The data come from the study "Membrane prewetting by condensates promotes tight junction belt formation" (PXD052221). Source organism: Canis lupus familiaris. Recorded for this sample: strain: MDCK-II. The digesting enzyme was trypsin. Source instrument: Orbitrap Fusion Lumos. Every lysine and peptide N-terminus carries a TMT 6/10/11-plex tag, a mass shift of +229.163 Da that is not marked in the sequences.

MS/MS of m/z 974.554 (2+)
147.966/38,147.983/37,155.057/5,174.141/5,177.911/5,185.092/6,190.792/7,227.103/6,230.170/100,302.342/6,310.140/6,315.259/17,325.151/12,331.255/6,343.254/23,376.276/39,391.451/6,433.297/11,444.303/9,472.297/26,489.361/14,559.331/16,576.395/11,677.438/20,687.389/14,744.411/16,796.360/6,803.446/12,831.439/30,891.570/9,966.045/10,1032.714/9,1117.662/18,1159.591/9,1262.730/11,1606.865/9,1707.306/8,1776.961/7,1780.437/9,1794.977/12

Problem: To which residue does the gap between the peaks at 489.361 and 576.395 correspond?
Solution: Difference 87.034, in line with serine (S) (residue mass 87.032).

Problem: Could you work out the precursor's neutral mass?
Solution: 1947.093 Da, calculated as (m/z − 1.00728) × 2.

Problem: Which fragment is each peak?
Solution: y1 +K 376.28, y2 +L 489.36, y3 +S 576.40, y4 +T 677.44, y6 +TL 891.57, y8 +PE 1117.66, b1 +I 343.25, b2 +E 472.30, b3 +S 559.33, b4 +Q 687.39, b5 +G 744.41, b6 +S 831.44, a1 315.26, a2 444.30, a6 803.45, precursor-NH3 2+ 966.05, internal SP 185.09, internal PE 227.10, tag ion 230.17

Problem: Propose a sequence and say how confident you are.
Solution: IESQGSPETLTSLK, near certain, 99%

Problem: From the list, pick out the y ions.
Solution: y1, y2, y3, y4, y6 and y8.